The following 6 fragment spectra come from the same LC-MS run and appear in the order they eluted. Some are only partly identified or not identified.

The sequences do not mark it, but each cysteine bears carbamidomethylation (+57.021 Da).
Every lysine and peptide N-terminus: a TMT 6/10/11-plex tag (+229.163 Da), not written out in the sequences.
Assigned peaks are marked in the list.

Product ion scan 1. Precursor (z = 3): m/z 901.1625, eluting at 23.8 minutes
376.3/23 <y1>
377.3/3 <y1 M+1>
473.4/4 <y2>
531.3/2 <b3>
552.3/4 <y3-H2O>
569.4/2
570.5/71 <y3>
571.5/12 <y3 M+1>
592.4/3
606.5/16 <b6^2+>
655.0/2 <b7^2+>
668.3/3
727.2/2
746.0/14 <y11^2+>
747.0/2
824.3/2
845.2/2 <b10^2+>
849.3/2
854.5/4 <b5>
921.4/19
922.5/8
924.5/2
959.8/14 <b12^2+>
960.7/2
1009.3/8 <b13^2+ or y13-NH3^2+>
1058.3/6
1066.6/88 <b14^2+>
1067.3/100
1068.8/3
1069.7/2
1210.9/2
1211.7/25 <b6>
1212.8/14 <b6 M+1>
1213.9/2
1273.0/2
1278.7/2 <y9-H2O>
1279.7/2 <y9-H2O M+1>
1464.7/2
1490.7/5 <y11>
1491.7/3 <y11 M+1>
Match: ETAHWKPPPWNDVDPPK
Conf.: very strong, 99%
Calculated mass: 2700.4633 Da; Residues whose order the peaks leave open: E1-A3, H4-W5, P8-W10, N11-D12, V13-D14

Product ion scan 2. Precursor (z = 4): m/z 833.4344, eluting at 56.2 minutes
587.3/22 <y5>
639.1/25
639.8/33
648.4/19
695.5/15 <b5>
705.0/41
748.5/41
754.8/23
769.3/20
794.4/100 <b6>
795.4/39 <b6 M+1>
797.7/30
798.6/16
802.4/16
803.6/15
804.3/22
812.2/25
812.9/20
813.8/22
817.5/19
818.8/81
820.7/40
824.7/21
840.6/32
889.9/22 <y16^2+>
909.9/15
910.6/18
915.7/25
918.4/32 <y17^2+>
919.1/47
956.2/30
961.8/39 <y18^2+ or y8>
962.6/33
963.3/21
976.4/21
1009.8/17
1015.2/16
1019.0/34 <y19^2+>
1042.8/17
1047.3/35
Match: TVPPAVPGVTFLSGGQSEEEASFNLNAINR
Conf.: strong, 90%
Calculated mass: 3329.7095 Da; Residues whose order the peaks leave open: T1-A5, P7-F11, L12-S13, G15-L25, N26-R30

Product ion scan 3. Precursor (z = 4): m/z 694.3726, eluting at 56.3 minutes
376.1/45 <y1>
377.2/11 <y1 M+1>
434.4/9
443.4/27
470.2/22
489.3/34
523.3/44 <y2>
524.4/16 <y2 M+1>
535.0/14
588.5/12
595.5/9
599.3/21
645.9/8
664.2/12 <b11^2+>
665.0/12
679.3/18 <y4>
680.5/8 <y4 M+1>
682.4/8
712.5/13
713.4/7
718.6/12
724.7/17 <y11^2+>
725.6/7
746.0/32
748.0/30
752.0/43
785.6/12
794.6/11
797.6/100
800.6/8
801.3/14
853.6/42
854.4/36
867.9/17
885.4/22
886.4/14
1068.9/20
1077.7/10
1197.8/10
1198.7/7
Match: EDVGTVVGIDLGTTYSCVGVFK
Conf.: weak, 60%

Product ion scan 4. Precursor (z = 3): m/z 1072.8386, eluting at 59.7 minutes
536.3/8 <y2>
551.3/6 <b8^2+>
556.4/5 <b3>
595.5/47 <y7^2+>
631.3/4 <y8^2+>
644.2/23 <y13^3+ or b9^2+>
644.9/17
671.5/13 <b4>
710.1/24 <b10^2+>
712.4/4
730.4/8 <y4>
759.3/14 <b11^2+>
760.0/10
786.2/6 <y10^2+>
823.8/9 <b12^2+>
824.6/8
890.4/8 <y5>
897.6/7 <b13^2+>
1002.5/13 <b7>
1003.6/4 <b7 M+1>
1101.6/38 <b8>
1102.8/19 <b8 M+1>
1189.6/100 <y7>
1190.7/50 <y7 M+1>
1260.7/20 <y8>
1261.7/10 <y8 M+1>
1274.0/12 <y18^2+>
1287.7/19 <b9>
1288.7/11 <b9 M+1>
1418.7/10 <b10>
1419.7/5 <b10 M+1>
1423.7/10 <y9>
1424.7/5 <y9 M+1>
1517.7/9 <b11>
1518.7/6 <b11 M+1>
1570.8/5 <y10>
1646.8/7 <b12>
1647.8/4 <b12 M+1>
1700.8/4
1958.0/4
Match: NVLDSEDVWMVEFYAPW[Oxidation]CGHCK
Conf.: strong, 85%
Close rivals: NVLDSEDVWMVEFYAP[Oxidation]WCGHCK, very weak, 15%
Localization is not certain.
Calculated mass: 3215.4920 Da; Residues whose order the peaks leave open: N1-L3, S5-D7, P16-W17, G19-H20, C21-K22

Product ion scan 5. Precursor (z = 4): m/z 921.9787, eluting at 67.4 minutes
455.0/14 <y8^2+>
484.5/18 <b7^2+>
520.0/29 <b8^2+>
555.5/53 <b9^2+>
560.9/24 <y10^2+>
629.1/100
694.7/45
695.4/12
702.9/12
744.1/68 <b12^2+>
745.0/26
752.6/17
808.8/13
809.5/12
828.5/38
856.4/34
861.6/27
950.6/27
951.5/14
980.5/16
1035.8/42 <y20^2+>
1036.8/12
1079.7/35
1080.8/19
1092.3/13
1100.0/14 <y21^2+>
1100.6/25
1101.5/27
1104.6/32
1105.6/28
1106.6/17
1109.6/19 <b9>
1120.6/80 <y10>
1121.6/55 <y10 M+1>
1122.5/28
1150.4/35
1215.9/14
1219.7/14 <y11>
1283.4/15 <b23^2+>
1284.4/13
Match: ALQDPNVAAFMVEPIQGEAGVVVPDPGYLM[Oxidation]GVR
Conf.: weak, 60%

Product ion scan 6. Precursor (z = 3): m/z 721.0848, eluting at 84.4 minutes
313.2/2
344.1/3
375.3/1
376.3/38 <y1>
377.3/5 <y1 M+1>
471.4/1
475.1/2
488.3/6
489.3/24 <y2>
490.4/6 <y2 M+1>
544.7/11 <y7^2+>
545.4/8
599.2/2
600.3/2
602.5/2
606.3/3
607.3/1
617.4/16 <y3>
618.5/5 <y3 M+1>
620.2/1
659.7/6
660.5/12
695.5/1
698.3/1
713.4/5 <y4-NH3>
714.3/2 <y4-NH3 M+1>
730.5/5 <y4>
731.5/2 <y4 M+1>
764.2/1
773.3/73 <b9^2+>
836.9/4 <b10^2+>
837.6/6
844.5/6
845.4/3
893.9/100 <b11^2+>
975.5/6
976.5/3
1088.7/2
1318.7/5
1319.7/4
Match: EKENDELDIQLK
Conf.: strong, 85%
Calculated mass: 2160.2246 Da; Residues whose order the peaks leave open: E1-D5, E6-D8

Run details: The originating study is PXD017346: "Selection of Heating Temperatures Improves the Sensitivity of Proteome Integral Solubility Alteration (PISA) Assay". organism=Homo sapiens. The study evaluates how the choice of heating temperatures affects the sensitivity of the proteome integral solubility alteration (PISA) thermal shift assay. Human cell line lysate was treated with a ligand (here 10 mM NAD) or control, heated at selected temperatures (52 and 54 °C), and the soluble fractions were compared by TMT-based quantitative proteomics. Sample conditions: material: cell line lysate. Enzyme: trypsin. Tandem mass spectra were obtained on Orbitrap Fusion by means of CID fragmentation. Low-resolution MS/MS; allow 0.5 m/z on fragment masses.